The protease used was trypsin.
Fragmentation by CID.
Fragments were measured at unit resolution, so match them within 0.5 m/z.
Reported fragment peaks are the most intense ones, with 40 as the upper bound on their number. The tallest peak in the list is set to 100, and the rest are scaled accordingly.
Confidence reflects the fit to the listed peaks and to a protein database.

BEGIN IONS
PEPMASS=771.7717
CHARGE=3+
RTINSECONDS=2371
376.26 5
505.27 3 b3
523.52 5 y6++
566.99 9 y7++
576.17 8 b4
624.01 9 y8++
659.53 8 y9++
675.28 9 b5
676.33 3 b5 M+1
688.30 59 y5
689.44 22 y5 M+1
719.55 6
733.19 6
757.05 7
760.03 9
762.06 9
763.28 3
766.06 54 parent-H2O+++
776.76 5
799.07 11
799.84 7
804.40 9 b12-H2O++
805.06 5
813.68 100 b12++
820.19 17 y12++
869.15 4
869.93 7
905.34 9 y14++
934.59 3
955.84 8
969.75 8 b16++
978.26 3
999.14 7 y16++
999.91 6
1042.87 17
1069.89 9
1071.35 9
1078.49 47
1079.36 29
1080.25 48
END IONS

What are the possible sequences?
  [+229.1629]-SSTAVSSFANSK[+229.1629]PGSAK[+229.1629]: very strong

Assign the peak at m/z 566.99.
That peak, m/z 566.99, is y7++: the last 7 residues (SKPGSAK), charge 2+.